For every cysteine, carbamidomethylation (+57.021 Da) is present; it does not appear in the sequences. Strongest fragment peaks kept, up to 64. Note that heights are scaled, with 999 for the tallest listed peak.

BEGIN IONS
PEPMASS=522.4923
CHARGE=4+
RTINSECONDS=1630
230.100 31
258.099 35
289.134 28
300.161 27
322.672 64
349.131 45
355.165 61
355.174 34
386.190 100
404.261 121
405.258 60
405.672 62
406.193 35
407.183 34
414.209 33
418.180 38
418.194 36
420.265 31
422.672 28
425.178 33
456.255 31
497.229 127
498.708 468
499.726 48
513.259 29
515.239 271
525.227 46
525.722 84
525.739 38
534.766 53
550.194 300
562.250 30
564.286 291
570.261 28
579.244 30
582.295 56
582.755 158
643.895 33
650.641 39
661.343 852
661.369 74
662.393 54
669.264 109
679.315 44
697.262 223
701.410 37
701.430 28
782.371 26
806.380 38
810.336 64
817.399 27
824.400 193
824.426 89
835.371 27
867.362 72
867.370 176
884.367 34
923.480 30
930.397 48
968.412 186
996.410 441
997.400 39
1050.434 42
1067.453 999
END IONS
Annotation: {"y3": 404.26, "y4": 564.29, "y5": 661.34, "y6": 824.40, "y7": 923.48, "y13+++": 513.26, "y16+++": 650.64, "b4": 550.19, "b5": 697.26, "b5++": 349.13, "b6": 810.34, "b6++": 405.67, "b7": 867.36, "b8": 996.41, "b8++": 498.71, "b9": 1067.45, "b10++": 582.76, "y6-H2O": 806.38, "b7-H2O++": 425.18, "b9-H2O++": 525.23, "a5": 669.26, "a8": 968.41, "int. CK": 289.13, "int. LGE": 300.16, "int. GEAP": 355.17, "int. PCK": 386.19, "int. CKE": 418.18}
Best match: HCDHFLGEAPVYPCKEK [99%]
Mods: only the fixed ones | Chemical formula: C92H135N25O27S2 | Monoisotopic mass: 2085.9401 Da | Observed mass: 2085.940 Da | Residues the ladder does not order: C2-H4, K15-K17

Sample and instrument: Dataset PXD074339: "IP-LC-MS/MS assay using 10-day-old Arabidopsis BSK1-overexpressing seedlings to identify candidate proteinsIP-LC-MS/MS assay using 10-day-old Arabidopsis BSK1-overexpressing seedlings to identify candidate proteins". The biological material was derived from Arabidopsis thaliana. Experimental condition: material: seedlings; time: 10 days; extract: anti-GFP immunoprecipitation. Enzymatic digestion was performed using trypsin. For these measurements the instrument was timsTOF Pro and fragmentation was done by CID.